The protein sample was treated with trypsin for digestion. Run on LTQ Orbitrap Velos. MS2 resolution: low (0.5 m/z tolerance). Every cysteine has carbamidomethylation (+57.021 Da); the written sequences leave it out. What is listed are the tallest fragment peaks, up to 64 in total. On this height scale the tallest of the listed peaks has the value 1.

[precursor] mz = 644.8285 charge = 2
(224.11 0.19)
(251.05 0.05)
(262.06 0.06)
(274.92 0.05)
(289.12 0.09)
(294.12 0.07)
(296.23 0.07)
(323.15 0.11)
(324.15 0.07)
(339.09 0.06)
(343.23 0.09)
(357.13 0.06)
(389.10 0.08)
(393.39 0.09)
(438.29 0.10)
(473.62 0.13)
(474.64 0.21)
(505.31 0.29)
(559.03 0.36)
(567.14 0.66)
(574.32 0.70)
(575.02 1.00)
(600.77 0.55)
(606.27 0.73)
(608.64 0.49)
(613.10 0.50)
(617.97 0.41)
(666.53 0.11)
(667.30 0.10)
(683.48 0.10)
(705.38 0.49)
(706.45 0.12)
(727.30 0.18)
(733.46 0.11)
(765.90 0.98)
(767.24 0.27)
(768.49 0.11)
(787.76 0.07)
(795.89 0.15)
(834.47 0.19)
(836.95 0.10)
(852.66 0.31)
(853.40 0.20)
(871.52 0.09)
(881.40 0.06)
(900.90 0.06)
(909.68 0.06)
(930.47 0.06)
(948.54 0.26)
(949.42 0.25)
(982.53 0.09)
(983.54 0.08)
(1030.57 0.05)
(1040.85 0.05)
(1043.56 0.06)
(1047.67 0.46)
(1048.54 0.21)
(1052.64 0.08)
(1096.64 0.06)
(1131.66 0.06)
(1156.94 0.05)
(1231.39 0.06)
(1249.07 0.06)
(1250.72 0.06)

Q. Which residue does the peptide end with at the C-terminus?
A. Arginine, i.e. R.

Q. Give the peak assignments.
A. b2-H2O at 224.11, y2 at 289.12, b3-H2O at 323.15, b4-NH3 at 438.29, y4 at 505.31, y5 at 606.27, b6 at 683.48, y6 at 705.38, y6 M+1 at 706.45, y7 at 834.47, b8 at 871.52, y8-H2O at 930.47, y8 at 948.54, b9-H2O at 982.53, y9-NH3 at 1030.57, y9 at 1047.67, y9 M+1 at 1048.54, b10-H2O at 1096.64

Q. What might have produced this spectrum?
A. QLVNEVTSENR, probability 99%

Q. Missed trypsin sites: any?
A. Zero missed sites.

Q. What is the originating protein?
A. K Homology domain-containing protein (POPTR_006G231800, A0A3N7F4Y3, Populus trichocarpa), residues 305 to 315; the same sequence is also encoded elsewhere (other genes: 5).